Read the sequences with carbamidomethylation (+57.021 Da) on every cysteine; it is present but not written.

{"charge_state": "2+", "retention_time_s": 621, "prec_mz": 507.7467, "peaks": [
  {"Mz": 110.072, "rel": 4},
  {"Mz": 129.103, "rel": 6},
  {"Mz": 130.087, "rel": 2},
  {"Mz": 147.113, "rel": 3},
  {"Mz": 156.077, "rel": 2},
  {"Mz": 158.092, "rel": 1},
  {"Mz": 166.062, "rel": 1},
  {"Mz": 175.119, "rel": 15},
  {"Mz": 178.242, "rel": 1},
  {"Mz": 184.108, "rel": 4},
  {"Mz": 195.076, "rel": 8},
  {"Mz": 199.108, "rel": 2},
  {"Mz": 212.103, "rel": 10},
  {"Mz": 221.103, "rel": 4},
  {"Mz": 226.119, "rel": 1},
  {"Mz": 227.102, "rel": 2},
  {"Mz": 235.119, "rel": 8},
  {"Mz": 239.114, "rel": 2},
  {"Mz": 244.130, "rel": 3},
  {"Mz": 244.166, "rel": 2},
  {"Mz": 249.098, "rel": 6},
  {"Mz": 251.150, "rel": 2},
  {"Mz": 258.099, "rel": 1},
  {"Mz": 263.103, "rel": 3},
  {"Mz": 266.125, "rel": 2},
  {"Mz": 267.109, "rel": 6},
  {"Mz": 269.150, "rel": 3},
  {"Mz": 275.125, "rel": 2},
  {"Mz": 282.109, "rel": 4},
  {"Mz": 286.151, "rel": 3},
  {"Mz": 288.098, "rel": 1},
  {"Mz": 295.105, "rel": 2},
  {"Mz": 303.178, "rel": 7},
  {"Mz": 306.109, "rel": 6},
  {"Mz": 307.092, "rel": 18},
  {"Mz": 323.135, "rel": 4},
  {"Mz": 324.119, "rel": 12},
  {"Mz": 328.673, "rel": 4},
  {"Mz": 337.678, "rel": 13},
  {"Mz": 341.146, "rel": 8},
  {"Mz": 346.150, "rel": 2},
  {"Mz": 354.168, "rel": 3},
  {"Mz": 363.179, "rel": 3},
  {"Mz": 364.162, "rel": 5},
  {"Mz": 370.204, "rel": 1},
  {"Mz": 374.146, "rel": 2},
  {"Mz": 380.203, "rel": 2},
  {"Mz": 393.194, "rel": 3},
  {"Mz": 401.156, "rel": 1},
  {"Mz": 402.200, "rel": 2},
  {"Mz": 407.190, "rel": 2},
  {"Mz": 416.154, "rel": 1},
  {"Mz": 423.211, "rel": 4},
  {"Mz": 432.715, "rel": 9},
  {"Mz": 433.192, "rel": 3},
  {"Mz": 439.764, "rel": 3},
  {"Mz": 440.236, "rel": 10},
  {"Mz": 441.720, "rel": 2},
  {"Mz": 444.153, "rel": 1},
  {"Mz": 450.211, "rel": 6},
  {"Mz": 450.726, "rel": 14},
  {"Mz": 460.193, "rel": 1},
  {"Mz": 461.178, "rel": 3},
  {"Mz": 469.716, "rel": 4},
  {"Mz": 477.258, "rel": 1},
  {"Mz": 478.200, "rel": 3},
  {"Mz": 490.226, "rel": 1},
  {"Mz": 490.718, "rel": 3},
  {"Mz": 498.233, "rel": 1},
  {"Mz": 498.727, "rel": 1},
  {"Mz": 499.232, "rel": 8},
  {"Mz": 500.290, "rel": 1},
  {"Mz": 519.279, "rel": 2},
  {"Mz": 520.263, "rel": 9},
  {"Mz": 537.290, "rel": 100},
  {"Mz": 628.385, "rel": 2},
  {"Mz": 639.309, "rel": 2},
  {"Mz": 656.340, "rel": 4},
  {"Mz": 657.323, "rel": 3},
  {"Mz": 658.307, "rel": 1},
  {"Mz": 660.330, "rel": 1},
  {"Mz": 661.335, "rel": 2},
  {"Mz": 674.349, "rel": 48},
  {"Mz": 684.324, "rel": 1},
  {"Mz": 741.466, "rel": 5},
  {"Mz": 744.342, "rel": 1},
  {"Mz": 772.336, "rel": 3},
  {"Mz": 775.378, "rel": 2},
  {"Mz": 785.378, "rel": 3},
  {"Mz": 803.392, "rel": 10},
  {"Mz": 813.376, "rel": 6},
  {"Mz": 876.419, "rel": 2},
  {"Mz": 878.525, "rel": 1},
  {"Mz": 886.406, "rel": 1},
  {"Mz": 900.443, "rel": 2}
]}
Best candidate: NPEHPHQR
Reliability: 0.99
Not ruled out: nothing close
Mods: none; Calculated mass: 1013.4791 Da; Precursor mass error: -0.3 ppm; Share of listed intensity explained: 71%; Bond coverage: 7 of 7; Precursor neutral mass: 1013.479 Da; Peptide ends: one end was not made by the enzyme
Marked peaks: 110.072 is imm. H, 158.092 is y1-NH3, 175.119 is y1, 184.108 is a2, 195.076 is b2-NH3, 199.108 is internal PE-CO, 212.103 is b2, 227.102 is internal PE, 235.119 is internal HP, 239.114 is internal EH-CO, 249.098 is internal EH-H2O, 266.125 is internal HQ, 267.109 is internal EH, 269.150 is y4++, 286.151 is y2-NH3, 303.178 is y2, 323.135 is b3-H2O, 324.119 is b3-NH3, 337.678 is y5++, 341.146 is b3, 346.150 is internal PEH-H2O, 363.179 is internal PHQ, 364.162 is internal PEH, 393.194 is y6-H2O++, 402.200 is y6++, 423.211 is y3-NH3, 440.236 is y3, 441.720 is y7-H2O++, 450.211 is a4, 450.726 is y7++, 460.193 is b4-H2O, 461.178 is b4-NH3, 478.200 is b4, 499.232 is precursor-NH3++, 519.279 is y4-H2O, 520.263 is y4-NH3, 537.290 is y4, 657.323 is y5-NH3, 674.349 is y5, 785.378 is y6-H2O, 803.392 is y6, 900.443 is y7

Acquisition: The sample was sourced from Moorella thermoacetica ATCC 39073. The sample: strain: ATCC 39073. Proteins were proteolysed with trypsin. The mass spectrometer used was Orbitrap Fusion Lumos, with HCD as the fragmentation method.